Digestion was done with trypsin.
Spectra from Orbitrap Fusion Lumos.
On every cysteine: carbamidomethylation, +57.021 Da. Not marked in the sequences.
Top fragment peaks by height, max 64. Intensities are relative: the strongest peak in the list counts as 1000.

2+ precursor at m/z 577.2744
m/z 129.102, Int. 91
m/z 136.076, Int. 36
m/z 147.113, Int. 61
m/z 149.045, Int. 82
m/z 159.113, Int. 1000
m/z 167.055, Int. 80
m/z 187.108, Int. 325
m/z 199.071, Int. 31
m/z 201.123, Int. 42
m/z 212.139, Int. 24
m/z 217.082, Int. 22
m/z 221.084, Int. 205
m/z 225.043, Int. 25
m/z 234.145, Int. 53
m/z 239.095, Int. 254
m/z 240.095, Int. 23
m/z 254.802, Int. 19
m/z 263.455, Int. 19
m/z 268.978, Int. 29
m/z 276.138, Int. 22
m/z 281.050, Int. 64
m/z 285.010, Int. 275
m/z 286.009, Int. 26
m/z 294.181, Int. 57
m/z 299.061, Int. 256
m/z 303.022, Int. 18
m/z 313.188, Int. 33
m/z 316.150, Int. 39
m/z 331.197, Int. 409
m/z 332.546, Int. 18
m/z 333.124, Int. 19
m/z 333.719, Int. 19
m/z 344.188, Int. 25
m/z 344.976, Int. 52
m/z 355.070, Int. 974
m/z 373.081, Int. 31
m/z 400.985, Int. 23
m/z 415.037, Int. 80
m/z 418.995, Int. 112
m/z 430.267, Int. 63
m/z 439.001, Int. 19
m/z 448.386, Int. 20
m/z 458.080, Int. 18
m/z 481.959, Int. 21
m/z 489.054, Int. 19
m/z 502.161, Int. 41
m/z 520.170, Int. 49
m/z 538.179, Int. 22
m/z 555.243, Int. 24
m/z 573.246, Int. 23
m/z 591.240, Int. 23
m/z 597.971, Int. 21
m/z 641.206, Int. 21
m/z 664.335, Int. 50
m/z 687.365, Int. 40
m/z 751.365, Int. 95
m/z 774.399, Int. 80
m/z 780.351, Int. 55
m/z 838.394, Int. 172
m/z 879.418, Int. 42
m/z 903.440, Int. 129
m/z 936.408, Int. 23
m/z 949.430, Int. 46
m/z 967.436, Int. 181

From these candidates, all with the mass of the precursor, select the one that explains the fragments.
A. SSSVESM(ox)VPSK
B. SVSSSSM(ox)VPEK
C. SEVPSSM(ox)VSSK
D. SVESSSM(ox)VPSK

SVESSSM(ox)VPSK (D). Number of matched b and y ions: 5 for A, 3 for B, 5 for C and 10 for D.

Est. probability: 99%
Interpreted peaks:
y1-H2O	129.102
y1	147.113
a2	159.113
b2	187.108
int. ES-H2O	199.071
int. ES	217.082
y2	234.145
y3-H2O	313.188
b3	316.150
y3	331.197
y4	430.267
y6	664.335
y7-CH4SO	687.365
y7	751.365
y8-CH4SO	774.399
y8	838.394
y9-CH4SO	903.440
y9-H2O	949.430
y9	967.436